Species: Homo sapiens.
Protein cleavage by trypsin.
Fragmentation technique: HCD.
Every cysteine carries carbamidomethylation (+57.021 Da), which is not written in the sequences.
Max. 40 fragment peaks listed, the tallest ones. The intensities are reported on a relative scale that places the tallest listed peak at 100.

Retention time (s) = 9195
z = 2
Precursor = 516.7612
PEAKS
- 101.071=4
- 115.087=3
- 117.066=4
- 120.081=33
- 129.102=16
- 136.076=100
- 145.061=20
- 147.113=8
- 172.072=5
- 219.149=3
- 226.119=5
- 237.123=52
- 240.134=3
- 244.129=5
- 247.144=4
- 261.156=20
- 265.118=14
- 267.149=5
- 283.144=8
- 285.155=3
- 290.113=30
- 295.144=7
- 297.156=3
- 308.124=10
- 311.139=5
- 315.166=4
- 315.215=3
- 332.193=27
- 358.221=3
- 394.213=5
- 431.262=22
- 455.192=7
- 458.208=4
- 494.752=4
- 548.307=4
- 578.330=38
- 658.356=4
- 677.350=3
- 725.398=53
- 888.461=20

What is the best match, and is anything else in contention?
  [Carbamyl]-TYFFVANK	0.99

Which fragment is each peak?
* 117.066 = a1
* 120.081 = immonium F
* 129.102 = y1-H2O
* 136.076 = immonium Y
* 145.061 = b1
* 147.113 = y1
* 219.149 = int(FV-CO)
* 244.129 = y2-NH3
* 247.144 = int(FV)
* 261.156 = y2
* 267.149 = int(FF-CO)
* 283.144 = int(YF-CO)
* 285.155 = int(VAN)
* 290.113 = b2-H2O
* 295.144 = int(FF)
* 308.124 = b2
* 311.139 = int(YF)
* 315.166 = y3-NH3
* 332.193 = y3
* 394.213 = int(FFV)
* 431.262 = y4
* 455.192 = b3
* 458.208 = int(YFF)
* 578.330 = y5
* 725.398 = y6
* 888.461 = y7

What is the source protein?
Interstitial collagenase (MMP1, P03956), residues 389 to 396.

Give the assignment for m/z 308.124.
The peak at m/z 308.124 belongs to b2, i.e. the first 2 residues (TY), charge 1+.

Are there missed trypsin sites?
None.